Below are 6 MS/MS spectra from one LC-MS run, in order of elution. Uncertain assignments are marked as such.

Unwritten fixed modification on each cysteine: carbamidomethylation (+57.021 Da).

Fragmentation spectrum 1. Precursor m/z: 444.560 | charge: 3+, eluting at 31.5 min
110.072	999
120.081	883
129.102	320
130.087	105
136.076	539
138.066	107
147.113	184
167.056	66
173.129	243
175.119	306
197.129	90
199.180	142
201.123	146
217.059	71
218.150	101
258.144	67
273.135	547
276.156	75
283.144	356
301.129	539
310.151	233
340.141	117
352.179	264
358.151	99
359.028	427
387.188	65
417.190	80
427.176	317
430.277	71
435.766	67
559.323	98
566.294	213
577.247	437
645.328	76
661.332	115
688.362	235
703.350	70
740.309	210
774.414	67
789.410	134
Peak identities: y1 175.119
Likeliest peptide: NRGDLTADSVQR - uncertain, 60%; alternatively EEENRRLEEK - outside chance, 10%; alternatively something unlisted - outside chance, 30%

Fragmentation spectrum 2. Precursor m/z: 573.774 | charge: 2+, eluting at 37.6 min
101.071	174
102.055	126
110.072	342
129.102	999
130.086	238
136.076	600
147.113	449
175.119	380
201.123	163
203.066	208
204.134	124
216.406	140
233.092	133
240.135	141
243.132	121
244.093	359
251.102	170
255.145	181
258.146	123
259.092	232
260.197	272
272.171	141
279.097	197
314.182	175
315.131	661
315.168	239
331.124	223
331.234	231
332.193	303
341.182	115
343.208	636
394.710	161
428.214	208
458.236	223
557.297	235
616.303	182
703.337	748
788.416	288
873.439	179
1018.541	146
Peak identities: y1 175.119, y2 272.171, y3 343.208, y4 458.236, y6 616.303, y7 703.337, y9 873.439, b2 203.066, b4 331.124, y2-17 255.145, internal-GIS-18 240.135, internal-DAG 244.093, internal-GIS 258.146
Likeliest peptide: SDAGISSADAPR - secure, 99%
Chemical formula: C45H75N15O20; Bonds covered: 9 of 11

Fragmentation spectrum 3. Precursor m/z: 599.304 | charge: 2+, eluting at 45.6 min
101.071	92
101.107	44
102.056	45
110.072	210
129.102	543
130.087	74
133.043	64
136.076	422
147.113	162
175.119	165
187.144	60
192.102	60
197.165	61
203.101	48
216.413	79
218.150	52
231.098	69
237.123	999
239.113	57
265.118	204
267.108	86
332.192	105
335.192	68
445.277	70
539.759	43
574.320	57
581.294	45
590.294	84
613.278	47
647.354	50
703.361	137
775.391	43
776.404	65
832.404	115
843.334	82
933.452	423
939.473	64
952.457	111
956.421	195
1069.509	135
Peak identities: y1 147.113, y3 335.192, y5 613.278, y7 843.334, y8 956.421, y9 1069.509, y1-18 129.102, y1-17 130.087, a1 101.107, prec-18(2+) 590.294, Imm-Y 136.076
Likeliest peptide: KLIDDYDSTK - secure, 99%
Chemical formula: C52H84N12O20; Bonds covered: 6 of 9
Probably co-isolated: TYTEEELNAK (2+), giving y2 218.150, b2 265.118, y3 332.192, y4 445.277, y5 574.320, y6 703.361, y7 832.404, y8 933.452

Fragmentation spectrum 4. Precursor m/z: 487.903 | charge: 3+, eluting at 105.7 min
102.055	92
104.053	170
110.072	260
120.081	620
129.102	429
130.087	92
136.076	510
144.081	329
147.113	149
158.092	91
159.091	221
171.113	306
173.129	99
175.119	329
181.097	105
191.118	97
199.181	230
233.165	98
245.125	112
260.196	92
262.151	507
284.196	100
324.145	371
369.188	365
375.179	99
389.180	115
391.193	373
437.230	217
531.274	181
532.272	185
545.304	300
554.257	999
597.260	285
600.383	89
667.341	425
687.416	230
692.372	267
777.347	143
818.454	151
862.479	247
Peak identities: y1 175.119, y2 262.151, y3 391.193, y4 554.257, y5 667.341, b2 324.145, b3 437.230, b4 597.260, y1-17 158.092, y2-17 245.125, b6-18 777.347, b6-18(2+) 389.180, Imm-E 102.055, Imm-H 110.072, Imm-Y 136.076, Imm-W 159.091
Likeliest peptide: WHLCPTLYESR - secure, 99%
Chemical formula: C66H96N18O18S; Bonds covered: 8 of 10

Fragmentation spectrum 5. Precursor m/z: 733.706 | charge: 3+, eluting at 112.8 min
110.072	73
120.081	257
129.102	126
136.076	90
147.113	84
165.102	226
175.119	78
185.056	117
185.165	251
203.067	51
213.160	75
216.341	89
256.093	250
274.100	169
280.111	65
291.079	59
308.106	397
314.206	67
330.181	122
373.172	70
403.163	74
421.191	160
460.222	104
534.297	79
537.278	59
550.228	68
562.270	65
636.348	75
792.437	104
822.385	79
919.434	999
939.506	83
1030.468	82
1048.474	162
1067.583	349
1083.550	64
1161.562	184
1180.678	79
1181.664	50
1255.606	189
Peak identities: y1 147.113, y10 1067.583, y10(2+) 534.297, y11 1180.678, b2 203.067, b3 274.100, b4 373.172, y1-18 129.102, y3-17 314.206, b2-18 185.056, b3-18 256.093, Imm-H 110.072
Likeliest peptide: DSAVMDDSVVIPSHQVSTLAK - probable, 90%
Chemical formula: C93H155N25O34S; Bonds covered: 6 of 20

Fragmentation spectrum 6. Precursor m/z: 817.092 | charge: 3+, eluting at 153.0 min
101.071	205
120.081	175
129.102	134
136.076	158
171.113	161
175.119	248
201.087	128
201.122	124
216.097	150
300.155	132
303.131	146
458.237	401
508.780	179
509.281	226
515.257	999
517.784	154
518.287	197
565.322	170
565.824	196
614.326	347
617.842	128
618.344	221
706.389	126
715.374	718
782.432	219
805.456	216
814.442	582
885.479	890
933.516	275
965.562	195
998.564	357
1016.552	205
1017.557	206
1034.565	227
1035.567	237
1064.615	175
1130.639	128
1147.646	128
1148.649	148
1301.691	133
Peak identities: y1 175.119, y9 965.562, y10 1064.615, b2 201.087, Imm-Y 136.076
Likeliest peptide: AETSSYVASSSTTIVGLHIADALR - uncertain, 60%; alternatively something unlisted - uncertain, 40%
Probably co-isolated: AVLAHVDVQTLSSQLAVTVGPGER (3+), giving b2 171.113, y4 458.237, y5 515.257, y6 614.326, b7 706.389, y7 715.374, b8 805.456, y8 814.442, y9 885.479, b9 933.516, y10 998.564, b10 1034.565, b11 1147.646

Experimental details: The sample is from Homo sapiens. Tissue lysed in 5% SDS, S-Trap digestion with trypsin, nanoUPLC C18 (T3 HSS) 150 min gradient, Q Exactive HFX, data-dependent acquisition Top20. Sample details: material: brain tissue; clinical group: idiopathic Parkinson's disease. The protease used was trypsin. The method of fragmentation was HCD.